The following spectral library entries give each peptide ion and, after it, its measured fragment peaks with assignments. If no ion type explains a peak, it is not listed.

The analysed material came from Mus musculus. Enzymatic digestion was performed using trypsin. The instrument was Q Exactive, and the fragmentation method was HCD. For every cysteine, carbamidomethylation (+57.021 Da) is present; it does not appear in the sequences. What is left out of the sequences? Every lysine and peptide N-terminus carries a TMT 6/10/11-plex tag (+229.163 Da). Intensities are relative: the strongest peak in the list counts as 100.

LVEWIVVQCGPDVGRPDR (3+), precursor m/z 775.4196
101.072 7 immonium Q
112.087 11 immonium R-NH3
157.109 5 y1-H2O
158.092 8 y1-NH3
159.092 25 immonium W
175.119 90 y1
213.087 13 int. PD
228.135 6 int. VQ
229.119 4 int. VE
230.170 79 whole tag
270.109 10 int. GPD
272.176 6 int. WI-CO
300.171 5 int. WI
300.664 6 y5 2+
313.198 8 int. VGR
315.260 27 a1
316.129 4 int. EW
343.254 53 b1
350.199 100 y6 2+
369.190 4 y3-H2O
370.173 5 y3-NH3
387.199 28 y3
414.328 5 a2
415.198 6 int. VEW
426.211 5 int. GRPD
430.139 5 int. CGPD
442.323 27 b2
484.750 5 y9 2+
525.279 35 int. PDVGR
543.371 7 a3
571.366 79 b3
582.308 4 y5-H2O
583.295 15 y5-NH3
681.380 16 y6-H2O
699.390 7 y6
729.449 13 a4
757.445 74 b4
842.536 6 a5
870.529 63 b5
951.466 6 y9-NH3
969.599 30 b6
1068.666 8 b7
Est. probability: 99%

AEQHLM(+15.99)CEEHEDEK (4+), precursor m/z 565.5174
102.056 8 immonium E
110.072 100 immonium H
230.170 24 whole tag
244.155 7 y2-H2O 2+
249.098 10 int. EH-H2O
267.109 6 int. EH
273.212 4 a1
290.081 3 int. CE
301.208 9 b1
348.188 24 b4 2+
376.276 20 y1
402.255 6 a2
404.730 7 b5 2+
430.250 24 b2
443.727 5 y5 2+
478.248 7 b6 2+
487.309 6 y2-H2O
505.319 24 y2
530.314 9 a3
558.309 42 b3
620.346 20 y3
667.372 5 a4
687.306 3 b9 2+
695.367 11 b4
731.380 4 y4-H2O
749.388 12 y4
808.453 4 b5
886.448 4 y5
Est. probability: 99%

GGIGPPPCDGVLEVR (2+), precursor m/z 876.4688
158.093 9 y1-NH3
175.119 27 y1
230.170 100 whole tag
259.197 5 a1
274.188 30 y2
287.191 10 b1
316.219 7 a2
344.213 39 b2
429.303 36 a3
457.297 28 b3
470.170 4 int. PPCD
514.319 36 b4
611.371 9 b5
624.246 4 int. PPPCDG
672.404 47 y6
1080.536 6 b9
1238.617 4 y11
1239.620 5 y11 iso1
1295.641 5 y12
1296.639 6 y12 iso1
Est. probability: 99%

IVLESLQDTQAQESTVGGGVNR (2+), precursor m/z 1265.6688
158.093 2 y1-NH3
175.119 9 y1
230.170 100 whole tag
244.093 2 int. QD
271.141 2 int. GVN
272.136 6 y2-NH3
289.162 3 y2
315.260 43 a1
343.255 71 b1
414.328 9 a2
442.323 58 b2
445.253 3 y4
485.246 1 y5-NH3
502.274 3 y5
527.413 4 a3
542.270 3 y6-NH3
555.408 27 b3
559.295 15 y6
656.455 5 a4
658.363 5 y7
684.450 32 b4
743.485 4 a5
753.471 9 b5-H2O
759.411 4 y8
771.482 16 b5
846.443 12 y9
856.570 2 a6
866.556 7 b6-H2O
884.565 5 b6
957.474 1 y10-H2O
975.483 4 y10
1012.628 4 b7
1086.524 1 y11-NH3
1103.548 2 y11
1127.652 9 b8
1174.584 4 y12
1257.161 3 precursor-NH3 2+
1356.758 2 b10
1386.667 1 y14-NH3
1403.690 11 y14
1427.790 2 b11
1518.720 3 y15
1629.737 2 y16-NH3
1646.774 2 y16
1846.894 3 y18
Est. probability: 99%

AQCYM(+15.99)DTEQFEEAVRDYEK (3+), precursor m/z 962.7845
101.072 4 immonium Q
102.056 4 immonium E
120.081 10 immonium F
136.076 17 immonium Y
230.171 100 whole tag
273.213 17 a1
277.119 5 int. FE
301.208 32 b1
376.276 39 y1
401.271 8 a2
429.267 25 b2
487.309 3 y2-H2O
505.319 16 y2
555.312 17 y7 2+
561.302 14 a3
589.297 20 b3
619.833 11 y8 2+
668.382 26 y3
724.366 25 a4
752.359 14 b4
783.411 11 y4
813.407 3 y11-NH3 2+
821.917 7 y11 2+
835.401 8 b5-CH4SO
886.438 4 y12 2+
886.943 6 y12 2+ iso1
922.490 5 y5-NH3
936.964 21 y13 2+
937.466 27 y13 2+ iso1
941.451 57 precursor-CH4SO 3+
950.424 25 b6-CH4SO
994.476 5 y14 2+
1021.553 3 y6-NH3
1051.475 5 b7-CH4SO
1180.512 4 b8-CH4SO
1308.573 4 b9-CH4SO
Est. probability: 99%

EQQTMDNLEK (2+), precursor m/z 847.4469
102.055 3 immonium E
230.171 100 whole tag
331.218 18 a1
359.213 28 b1
376.276 44 y1
459.275 4 a2
487.273 13 b2
487.308 4 y2-H2O
505.319 6 y2
587.334 4 a3
615.331 8 b3
618.406 4 y3
715.422 4 y4-NH3
732.446 14 y4
838.933 4 precursor-NH3 2+
962.447 15 b6
Est. probability: 99%